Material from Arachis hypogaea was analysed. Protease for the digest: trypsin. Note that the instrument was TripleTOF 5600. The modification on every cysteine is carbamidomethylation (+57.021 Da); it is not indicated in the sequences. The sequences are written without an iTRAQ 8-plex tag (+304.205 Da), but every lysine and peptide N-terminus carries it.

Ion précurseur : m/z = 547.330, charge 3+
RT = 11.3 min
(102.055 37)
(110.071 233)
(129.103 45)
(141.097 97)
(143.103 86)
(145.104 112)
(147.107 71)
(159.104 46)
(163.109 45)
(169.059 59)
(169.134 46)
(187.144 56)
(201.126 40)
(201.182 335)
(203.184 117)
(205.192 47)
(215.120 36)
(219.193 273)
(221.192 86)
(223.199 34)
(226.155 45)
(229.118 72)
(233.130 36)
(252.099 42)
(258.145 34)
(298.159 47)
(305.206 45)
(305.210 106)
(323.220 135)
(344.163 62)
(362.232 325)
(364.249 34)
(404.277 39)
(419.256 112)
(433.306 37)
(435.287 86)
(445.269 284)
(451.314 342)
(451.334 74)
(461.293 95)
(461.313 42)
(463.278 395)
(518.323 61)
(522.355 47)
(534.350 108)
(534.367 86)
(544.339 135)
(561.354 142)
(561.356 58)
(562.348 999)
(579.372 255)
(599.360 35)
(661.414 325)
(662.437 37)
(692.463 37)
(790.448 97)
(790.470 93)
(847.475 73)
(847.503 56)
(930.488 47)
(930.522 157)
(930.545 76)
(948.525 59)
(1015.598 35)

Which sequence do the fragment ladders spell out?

Precursor (3+) at m/z 547.330: neutral mass 1638.968 Da.

Reading the y ions from the C-terminus, with water plus a proton (19.018) as the start:
y1 451.314: +432.296 = K(+304.21)
y2 579.372: +128.058 = Q
y3 692.463: +113.091 = L/I
Last y -> MH+ (whole peptide): 947.51 = residues left unassigned

b series, reading in from the N-terminus, initial value a proton (1.007):
b1 362.232: +361.225 = G with the terminal +304.21
b2 463.278: +101.046 = T
b3 562.348: +99.070 = V
b4 661.414: +99.066 = V
b5 790.448: +129.034 = E
b6 847.475: +57.027 = G
b7 948.525: +101.050 = T
What remains between the final b ion and the whole peptide (MH+, less water)? 673.44 = residues left unassigned

The assignment is GTVVEGTIQK, and calculation gives its mass as 1638.977 Da. These steps cannot tell L from I.

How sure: 99%
Interpreted peaks:
m/z 102.055: imm(E)
m/z 229.118: internal-VE
m/z 305.210: intact tag
m/z 362.232: b1+
m/z 433.306: y1-H2O+
m/z 435.287: a2+
m/z 445.269: b2-H2O+
m/z 451.314: y1+
m/z 463.278: b2+
m/z 534.350: a3+
m/z 544.339: b3-H2O+
m/z 562.348: b3+
m/z 579.372: y2+
m/z 661.414: b4+
m/z 692.463: y3+
m/z 790.448: b5+
m/z 847.475: b6+
m/z 930.522: b7-H2O+
m/z 948.525: b7+